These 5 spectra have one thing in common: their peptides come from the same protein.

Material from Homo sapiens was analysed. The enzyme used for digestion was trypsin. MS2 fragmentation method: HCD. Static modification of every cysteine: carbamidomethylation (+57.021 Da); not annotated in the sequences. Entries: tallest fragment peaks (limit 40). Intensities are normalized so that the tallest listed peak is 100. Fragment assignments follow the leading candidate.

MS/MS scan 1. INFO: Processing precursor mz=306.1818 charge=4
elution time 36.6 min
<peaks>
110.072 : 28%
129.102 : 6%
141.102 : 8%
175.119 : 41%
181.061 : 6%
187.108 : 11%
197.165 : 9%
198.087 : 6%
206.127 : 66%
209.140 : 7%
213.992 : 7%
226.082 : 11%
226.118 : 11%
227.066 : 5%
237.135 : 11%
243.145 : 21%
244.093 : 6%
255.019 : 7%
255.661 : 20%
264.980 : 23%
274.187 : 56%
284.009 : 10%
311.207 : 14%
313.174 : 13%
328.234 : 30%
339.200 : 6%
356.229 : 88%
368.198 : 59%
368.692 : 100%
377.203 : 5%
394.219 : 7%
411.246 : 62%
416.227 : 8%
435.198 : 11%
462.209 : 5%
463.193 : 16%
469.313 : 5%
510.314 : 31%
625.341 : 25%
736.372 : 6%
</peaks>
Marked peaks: 110.072 imm H | 175.119 y1 | 206.127 y3++ | 209.140 internal VH-CO | 226.118 b3-NH3 | 237.135 internal VH | 243.145 b3 | 244.093 internal QD | 255.661 y4++ | 274.187 y2 | 313.174 y5++ | 328.234 a4 | 339.200 b4-NH3 | 356.229 b4 | 368.198 y6-H2O++ | 368.692 y6-NH3++ | 377.203 y6++ | 394.219 y3-NH3 | 411.246 y3 | 469.313 b5 | 510.314 y4 | 625.341 y5 | 736.372 y6-NH3
Interpretation: KGGLLQDVHVR (very strong)

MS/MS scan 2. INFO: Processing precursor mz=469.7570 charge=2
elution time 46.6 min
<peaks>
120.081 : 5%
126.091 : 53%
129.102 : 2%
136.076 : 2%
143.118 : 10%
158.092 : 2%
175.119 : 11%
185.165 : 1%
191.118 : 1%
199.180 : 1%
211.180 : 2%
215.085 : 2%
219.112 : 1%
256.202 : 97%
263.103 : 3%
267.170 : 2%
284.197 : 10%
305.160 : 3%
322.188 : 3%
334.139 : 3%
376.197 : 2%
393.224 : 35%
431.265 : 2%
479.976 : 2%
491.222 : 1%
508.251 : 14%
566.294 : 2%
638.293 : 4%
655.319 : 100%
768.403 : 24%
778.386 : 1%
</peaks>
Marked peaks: 120.081 imm F | 143.118 a1 | 158.092 y1-NH3 | 175.119 y1 | 191.118 internal AF-CO | 219.112 internal AF | 256.202 a2 | 263.103 internal FD | 267.170 b2-NH3 | 284.197 b2 | 305.160 y2-NH3 | 322.188 y2 | 334.139 internal FDA | 376.197 y3-NH3 | 393.224 y3 | 431.265 b3 | 491.222 y4-NH3 | 508.251 y4 | 638.293 y5-NH3 | 655.319 y5 | 768.403 y6
Interpretation: [+42.0106]-KIFDAFR (very strong)

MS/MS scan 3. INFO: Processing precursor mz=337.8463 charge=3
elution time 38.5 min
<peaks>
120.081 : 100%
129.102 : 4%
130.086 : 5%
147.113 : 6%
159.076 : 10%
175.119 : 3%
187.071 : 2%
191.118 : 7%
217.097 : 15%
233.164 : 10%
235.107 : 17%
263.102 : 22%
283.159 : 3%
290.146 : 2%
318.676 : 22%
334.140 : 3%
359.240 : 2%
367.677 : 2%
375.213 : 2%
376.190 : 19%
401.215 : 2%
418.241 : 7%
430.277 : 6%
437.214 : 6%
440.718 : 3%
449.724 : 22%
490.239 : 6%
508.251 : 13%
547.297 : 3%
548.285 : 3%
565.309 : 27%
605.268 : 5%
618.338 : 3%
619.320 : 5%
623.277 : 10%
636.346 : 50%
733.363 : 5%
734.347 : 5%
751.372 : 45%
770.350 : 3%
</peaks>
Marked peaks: 120.081 imm F | 129.102 y1-H2O | 130.086 y1-NH3 | 147.113 y1 | 159.076 internal DA-CO | 187.071 internal DA | 233.164 a2 | 235.107 internal FD-CO | 263.102 internal FD | 283.159 y4++ | 318.676 y5++ | 334.140 internal FDA | 367.677 y6-NH3++ | 375.213 internal AFR | 376.190 b3 | 401.215 y3-NH3 | 418.241 y3 | 440.718 y7-H2O++ | 449.724 y7++ | 490.239 internal DAFR | 547.297 y4-H2O | 548.285 y4-NH3 | 565.309 y4 | 618.338 y5-H2O | 619.320 y5-NH3 | 636.346 y5 | 733.363 b6-NH3 | 734.347 y6-NH3 | 751.372 y6
Interpretation: IFDAFRDK (very strong)

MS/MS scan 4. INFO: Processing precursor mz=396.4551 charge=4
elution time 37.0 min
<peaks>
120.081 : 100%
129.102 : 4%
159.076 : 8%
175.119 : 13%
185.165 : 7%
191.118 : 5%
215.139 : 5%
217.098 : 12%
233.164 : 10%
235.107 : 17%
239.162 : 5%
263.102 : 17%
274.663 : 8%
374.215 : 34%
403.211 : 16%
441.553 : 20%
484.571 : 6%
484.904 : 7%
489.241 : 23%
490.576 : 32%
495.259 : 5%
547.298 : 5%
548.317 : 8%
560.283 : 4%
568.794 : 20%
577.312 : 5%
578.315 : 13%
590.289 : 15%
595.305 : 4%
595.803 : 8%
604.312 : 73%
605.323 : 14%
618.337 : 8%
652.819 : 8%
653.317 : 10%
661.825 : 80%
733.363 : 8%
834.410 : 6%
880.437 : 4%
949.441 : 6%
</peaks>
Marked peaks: 120.081 imm F | 175.119 y1 | 233.164 a2 | 235.107 internal FD-CO | 263.102 internal FD | 374.215 y3 | 403.211 y10+++ | 441.553 y11+++ | 489.241 y4 | 490.576 y12+++ | 495.259 y8++ | 547.298 internal FRDK | 560.283 y9-NH3++ | 568.794 y9++ | 590.289 y5 | 595.305 y10-H2O++ | 595.803 y10-NH3++ | 604.312 y10++ | 652.819 y11-H2O++ | 653.317 y11-NH3++ | 661.825 y11++ | 733.363 b6-NH3
Interpretation: IFDAFRDKTDAQR (very strong)

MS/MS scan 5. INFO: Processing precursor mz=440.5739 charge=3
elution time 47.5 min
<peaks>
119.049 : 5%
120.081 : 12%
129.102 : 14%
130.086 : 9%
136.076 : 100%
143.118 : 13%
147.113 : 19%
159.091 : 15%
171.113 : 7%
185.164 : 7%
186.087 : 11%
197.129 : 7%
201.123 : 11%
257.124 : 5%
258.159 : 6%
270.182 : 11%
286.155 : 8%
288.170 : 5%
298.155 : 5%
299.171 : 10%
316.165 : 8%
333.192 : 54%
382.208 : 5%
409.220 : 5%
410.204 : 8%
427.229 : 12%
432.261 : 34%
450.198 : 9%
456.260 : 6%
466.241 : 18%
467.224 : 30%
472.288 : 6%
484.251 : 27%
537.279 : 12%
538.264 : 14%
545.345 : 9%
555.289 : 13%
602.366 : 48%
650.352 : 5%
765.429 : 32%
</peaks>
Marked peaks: 129.102 y1-H2O | 130.086 y1-NH3 | 136.076 imm Y | 143.118 internal LG-CO | 147.113 y1 | 159.091 imm W | 171.113 internal LG | 186.087 internal GQ | 257.124 internal QGA | 258.159 internal VW-CO | 270.182 internal GIV | 286.155 internal VW | 299.171 b3 | 316.165 y2-NH3 | 333.192 y2 | 409.220 b4-H2O | 410.204 b4-NH3 | 427.229 b4 | 432.261 y3 | 456.260 a5 | 466.241 b5-H2O | 467.224 b5-NH3 | 484.251 b5 | 537.279 b6-H2O | 538.264 b6-NH3 | 545.345 y4 | 555.289 b6 | 602.366 y5 | 765.429 y6
Interpretation: QLGQGAYGIVWK (very strong)

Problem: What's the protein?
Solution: Mitogen-activated protein kinase 15 (MAPK15, Q8TD08).

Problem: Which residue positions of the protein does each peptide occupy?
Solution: QLGQGAYGIVWK (18-29), KIFDAFR (43-49), IFDAFRDK (44-51), IFDAFRDKTDAQR (44-56), KGGLLQDVHVR (105-115).

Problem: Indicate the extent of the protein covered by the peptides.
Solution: Of 544 residues, they cover 37 (7%).